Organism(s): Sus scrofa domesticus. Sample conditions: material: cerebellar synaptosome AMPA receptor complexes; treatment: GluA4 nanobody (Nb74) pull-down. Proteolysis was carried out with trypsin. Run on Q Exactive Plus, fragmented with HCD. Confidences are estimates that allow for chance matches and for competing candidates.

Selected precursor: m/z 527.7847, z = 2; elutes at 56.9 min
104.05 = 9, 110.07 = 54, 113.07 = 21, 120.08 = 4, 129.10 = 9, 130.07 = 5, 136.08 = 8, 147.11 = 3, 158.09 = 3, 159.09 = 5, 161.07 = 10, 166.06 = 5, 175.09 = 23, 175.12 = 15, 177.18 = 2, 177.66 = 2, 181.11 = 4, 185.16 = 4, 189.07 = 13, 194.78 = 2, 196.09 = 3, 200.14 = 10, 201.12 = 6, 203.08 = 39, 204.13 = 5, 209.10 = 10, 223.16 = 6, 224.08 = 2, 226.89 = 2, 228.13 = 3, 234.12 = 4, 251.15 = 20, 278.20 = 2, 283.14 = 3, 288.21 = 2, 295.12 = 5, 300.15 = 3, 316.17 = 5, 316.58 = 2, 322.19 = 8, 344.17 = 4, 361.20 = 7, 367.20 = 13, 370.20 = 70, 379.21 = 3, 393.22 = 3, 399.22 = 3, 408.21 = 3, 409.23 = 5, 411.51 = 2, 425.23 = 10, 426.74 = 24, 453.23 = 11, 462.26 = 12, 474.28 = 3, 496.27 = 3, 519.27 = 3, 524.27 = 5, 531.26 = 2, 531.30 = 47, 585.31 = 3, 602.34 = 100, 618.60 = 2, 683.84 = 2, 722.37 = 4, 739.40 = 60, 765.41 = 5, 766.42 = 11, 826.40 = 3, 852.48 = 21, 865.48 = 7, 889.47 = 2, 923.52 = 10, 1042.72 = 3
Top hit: MALHAGLWR (0.99)
Monoisotopic mass: 1053.5542 Da | Error: +0.6 ppm | Explained intensity: 75% | Bonds covered: 8 of 8 | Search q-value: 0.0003 | Residues the ladder does not order: none
Peak identities:
602.34	y5
370.20	y6 2+
739.40	y6
110.07	Imm-H
531.30	y4
203.08	b2
426.74	y7 2+
175.09	a2
852.48	y7
251.15	internal LH
175.12	y1
462.26	y8 2+
453.23	b4
209.10	internal HA
425.23	a4
923.52	y8
104.05	Imm-M
322.19	internal ALH
361.20	y2
223.16	internal LH-CO
316.17	b3
159.09	Imm-W
524.27	b5
722.37	y6-NH3
344.17	y2-NH3
181.11	internal HA-CO
158.09	y1-NH3
474.28	y3
519.27	precursor-NH3 2+
585.31	y5-NH3
496.27	a5
379.21	internal LHAG
393.22	internal ALHA